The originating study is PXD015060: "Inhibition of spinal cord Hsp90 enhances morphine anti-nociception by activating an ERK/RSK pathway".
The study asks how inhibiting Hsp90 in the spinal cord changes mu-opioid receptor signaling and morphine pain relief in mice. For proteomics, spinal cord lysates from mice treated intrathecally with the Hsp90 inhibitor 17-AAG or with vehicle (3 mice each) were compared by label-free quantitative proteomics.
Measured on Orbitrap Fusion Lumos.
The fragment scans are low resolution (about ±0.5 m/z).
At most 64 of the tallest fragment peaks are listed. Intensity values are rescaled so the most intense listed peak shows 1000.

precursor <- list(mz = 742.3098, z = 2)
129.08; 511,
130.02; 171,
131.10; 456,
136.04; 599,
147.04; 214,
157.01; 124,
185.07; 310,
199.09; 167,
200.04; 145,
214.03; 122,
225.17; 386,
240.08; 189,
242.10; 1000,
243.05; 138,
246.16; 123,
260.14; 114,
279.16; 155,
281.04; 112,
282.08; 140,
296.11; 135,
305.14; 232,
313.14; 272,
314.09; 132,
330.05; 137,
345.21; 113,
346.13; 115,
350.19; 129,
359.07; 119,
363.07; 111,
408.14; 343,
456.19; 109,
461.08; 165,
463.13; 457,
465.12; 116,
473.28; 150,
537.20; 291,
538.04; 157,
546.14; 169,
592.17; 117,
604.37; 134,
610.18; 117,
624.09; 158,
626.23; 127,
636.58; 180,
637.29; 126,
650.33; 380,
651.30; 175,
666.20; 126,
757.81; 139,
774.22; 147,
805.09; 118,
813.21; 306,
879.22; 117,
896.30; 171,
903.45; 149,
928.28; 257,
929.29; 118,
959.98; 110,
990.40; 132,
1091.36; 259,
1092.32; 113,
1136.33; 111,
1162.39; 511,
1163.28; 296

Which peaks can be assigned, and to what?
129.08 y1-H2O, 136.04 imm Y, 147.04 y1, 214.03 a2, 225.17 b2-NH3, 242.10 b2, 296.11 b3-NH3, 305.14 y3, 313.14 b3, 408.14 y4, 537.20 y5, 650.33 y6, 651.30 y6 isotope, 813.21 y7, 928.28 y8, 1162.39 b9-NH3, 1163.28 b9-NH3 isotope

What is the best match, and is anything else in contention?
IQAY[Phospho]DYLECSAK
Assignment confidence: 0.95
Lower-ranked matches: none close

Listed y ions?
y1, y3, y4, y5, y6, y7 and y8.

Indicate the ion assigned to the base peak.
What appears at m/z 242.10 is b2, namely the first 2 residues (IQ), charge 1+.